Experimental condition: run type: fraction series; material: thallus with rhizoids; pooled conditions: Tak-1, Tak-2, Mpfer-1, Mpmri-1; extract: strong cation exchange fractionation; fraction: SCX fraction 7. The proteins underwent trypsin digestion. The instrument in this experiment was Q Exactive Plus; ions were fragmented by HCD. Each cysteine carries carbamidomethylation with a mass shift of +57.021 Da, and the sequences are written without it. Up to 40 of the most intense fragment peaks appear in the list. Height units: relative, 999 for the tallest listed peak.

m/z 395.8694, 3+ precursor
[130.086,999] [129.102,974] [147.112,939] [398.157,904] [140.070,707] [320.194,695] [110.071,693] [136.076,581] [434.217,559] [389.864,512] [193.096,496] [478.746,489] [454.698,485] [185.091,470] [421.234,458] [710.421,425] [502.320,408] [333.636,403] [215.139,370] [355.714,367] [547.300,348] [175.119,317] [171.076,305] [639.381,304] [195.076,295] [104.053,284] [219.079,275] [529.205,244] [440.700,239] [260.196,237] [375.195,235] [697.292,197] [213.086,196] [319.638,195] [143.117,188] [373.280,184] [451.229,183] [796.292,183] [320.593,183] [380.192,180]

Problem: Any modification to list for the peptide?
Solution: No, none to report.

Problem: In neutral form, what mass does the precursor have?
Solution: It is 1184.586 Da, since (m/z − 1.00728) × 3 gives that value.

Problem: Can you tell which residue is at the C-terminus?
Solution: The residue is lysine (K).

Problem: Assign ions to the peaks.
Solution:
m/z 147.112: y1 +K
m/z 260.196: y2 +I
m/z 373.280: y3 +L
m/z 502.320: y4 +E
m/z 639.381: y5 +H
m/z 320.194: y5++
m/z 710.421: y6 +A
m/z 355.714: y6++
m/z 421.234: y7++ +M
m/z 478.746: y8++ +D
m/z 129.102: y1-H2O
m/z 130.086: y1-NH3
m/z 213.086: b2-NH3
m/z 529.205: b5-H2O
m/z 333.636: b6-H2O++
m/z 796.292: b7-NH3
m/z 398.157: b7-H2O++
m/z 454.698: b8-H2O++
m/z 389.864: prec-H2O+++
m/z 380.192: internal-HEL
m/z 451.229: internal-AHEL
m/z 104.053: immonium M
m/z 110.071: immonium H

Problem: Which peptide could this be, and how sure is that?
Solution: QTDMAHELIK
How sure: 99%

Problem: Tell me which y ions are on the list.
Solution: y1, y2, y3, y4, y5, y6, y7 and y8.